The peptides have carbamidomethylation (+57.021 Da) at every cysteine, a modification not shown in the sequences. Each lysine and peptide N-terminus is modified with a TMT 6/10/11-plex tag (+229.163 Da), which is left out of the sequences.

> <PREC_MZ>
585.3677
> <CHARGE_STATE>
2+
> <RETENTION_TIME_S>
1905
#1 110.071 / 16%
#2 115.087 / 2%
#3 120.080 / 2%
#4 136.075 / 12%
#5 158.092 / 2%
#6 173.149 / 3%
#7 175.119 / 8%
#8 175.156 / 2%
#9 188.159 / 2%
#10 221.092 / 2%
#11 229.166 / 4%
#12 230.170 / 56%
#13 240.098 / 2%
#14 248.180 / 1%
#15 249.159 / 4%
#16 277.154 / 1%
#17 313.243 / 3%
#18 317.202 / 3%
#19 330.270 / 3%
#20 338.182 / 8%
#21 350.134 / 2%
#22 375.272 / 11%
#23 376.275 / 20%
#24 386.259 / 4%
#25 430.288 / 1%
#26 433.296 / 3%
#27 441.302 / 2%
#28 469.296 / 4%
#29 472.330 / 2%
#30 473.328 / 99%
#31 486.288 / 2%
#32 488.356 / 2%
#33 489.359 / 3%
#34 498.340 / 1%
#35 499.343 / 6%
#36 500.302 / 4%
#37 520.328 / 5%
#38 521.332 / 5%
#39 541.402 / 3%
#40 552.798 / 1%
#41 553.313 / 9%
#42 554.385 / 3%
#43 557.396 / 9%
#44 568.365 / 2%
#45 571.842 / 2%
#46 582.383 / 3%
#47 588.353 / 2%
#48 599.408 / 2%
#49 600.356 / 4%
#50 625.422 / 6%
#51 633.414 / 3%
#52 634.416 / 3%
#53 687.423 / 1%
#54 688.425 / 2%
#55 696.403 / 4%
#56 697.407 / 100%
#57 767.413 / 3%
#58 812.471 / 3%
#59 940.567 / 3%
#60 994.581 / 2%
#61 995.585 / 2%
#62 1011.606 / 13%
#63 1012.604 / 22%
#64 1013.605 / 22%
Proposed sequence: SSPVPPK (45%)
Observed mass: 1168.721 Da
Assigned peaks: 697.407 b5; 473.328 y2; 230.170 cleaved tag; 376.275 y1; 600.356 b4; 317.202 b1

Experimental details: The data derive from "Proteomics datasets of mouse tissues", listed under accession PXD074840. The biological material was derived from Mus musculus. The sample: strain: C57BL/6N; sex: male and female mixed in TMT set. Digestion enzyme: trypsin. Instrument used: Orbitrap Exploris 240. Fragmentation used: HCD.